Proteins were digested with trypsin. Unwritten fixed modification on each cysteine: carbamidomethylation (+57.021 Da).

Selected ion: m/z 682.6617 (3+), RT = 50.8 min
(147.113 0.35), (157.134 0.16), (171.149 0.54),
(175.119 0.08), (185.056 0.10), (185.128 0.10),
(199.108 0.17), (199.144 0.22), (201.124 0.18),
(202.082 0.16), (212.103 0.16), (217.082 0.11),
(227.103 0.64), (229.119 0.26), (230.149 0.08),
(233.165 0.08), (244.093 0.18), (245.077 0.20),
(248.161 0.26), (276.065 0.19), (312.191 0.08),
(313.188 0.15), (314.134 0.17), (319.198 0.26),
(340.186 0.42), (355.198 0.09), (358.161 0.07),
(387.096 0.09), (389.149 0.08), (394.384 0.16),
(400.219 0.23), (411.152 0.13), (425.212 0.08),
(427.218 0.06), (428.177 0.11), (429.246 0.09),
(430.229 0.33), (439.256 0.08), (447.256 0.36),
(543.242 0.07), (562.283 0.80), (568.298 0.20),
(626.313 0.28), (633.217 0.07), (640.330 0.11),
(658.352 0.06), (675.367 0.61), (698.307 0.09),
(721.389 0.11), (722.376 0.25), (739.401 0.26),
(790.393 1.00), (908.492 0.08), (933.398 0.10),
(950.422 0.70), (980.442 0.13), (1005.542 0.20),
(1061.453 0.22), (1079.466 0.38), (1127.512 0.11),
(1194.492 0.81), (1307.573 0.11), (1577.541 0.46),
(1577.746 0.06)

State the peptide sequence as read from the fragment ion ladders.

With a charge of 3+, the precursor at m/z 682.6617 amounts to 2044.963 Da as a neutral molecule.

y-ion series, C-terminus onward, starting at 19.018 (water plus a proton):
y1 147.113: +128.095 = K
y2 248.161: +101.048 = T
y3 319.198: +71.037 = A
y4 447.256: +128.058 = Q
y5 562.283: +115.027 = D
y6 675.367: +113.084 = L/I
y7 790.393: +115.026 = D
y8 950.422: +160.029 = C(+57.02)
y9 1079.466: +129.044 = E
y10 1194.492: +115.026 = D
y11 1307.573: +113.081 = L/I
Difference between MH+ and the last y ion: 738.40 = unidentified residues

b series | from N-terminus | start H+ (1.007):
b2 199.144: +198.137 = a gap consistent with V + V
b3 313.188: +114.044 = N
b4 400.219: +87.031 = S
b6 626.313: +226.094 = a gap, perhaps E + P
b7 739.401: +113.088 = L/I

Together the steps give [198.137 Da]NS[226.094 Da]LLDECDLDQATK, with each open stretch written as its mass. L is written for L/I.

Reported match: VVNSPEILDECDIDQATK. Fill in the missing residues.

VV weighs 198.137, for the gap of 198.137.
PE weighs 226.095, for the gap of 226.094.
Total: 2044.962 Da calculated, 2044.963 Da from the precursor.

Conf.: very high, 99%
Fragment assignments:
790.393 y7+
1194.492 y10+
562.283 y5+
950.422 y8+
227.103 internal PE
675.367 y6+
171.149 a2+
340.186 internal PEI
1079.466 y9+
447.256 y4+
147.113 y1+
430.229 y4-NH3+
626.313 b6+
229.119 internal LD
739.401 b7+
319.198 y3+
248.161 y2+
722.376 b7-NH3+
400.219 b4+
1061.453 y9-H2O+
199.144 b2+
568.298 internal PEILD
245.077 internal DE
276.065 internal CD
201.124 internal LD-CO
244.093 internal DQ
314.134 internal SPE
199.108 internal PE-CO
202.082 internal NS
313.188 b3+
217.082 internal DE-CO
721.389 b7-H2O+
428.177 internal NSPE
1307.573 y11+
933.398 y8-NH3+
429.246 y4-H2O+
230.149 y2-H2O+
389.149 internal CDI
358.161 internal LDE
427.218 internal SPEI